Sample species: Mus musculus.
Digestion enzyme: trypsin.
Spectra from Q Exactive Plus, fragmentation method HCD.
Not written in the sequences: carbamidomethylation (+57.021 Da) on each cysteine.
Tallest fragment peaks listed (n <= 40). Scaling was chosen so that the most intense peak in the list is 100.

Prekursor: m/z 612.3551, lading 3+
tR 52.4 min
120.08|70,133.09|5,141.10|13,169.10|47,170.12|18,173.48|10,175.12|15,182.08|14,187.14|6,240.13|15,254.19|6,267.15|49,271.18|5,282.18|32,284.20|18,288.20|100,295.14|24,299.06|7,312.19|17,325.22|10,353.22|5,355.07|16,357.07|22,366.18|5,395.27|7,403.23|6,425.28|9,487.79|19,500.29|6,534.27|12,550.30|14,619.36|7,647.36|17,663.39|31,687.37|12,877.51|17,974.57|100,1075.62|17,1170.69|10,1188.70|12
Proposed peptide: FFAPAILTPK(hib)LFDLR
Estimated confidence: 90%
Explained intensity: 86%; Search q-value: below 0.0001; Protein match: RasGAP-activating-like protein 1 (Rasal1, Q9Z268); Species: Mus musculus; Measured neutral mass: 1834.043 Da
Annotated peaks:
120.08  imm(F)
141.10  internal AP-CO
169.10  internal AP
175.12  y1
240.13  internal APA
267.15  a2
271.18  y2-NH3
282.18  internal PAI
284.20  internal PK(hib)-CO
288.20  y2
295.14  b2
312.19  internal PK(hib)
353.22  internal APAI
366.18  b3
395.27  internal PAIL
403.23  y3
425.28  internal PK(hib)L
487.79  y7++
534.27  b5
550.30  y4
619.36  a6
647.36  b6
663.39  y5
687.37  internal PK(hib)LFD
877.51  y6
974.57  y7
1075.62  y8
1170.69  y9-H2O
1188.70  y9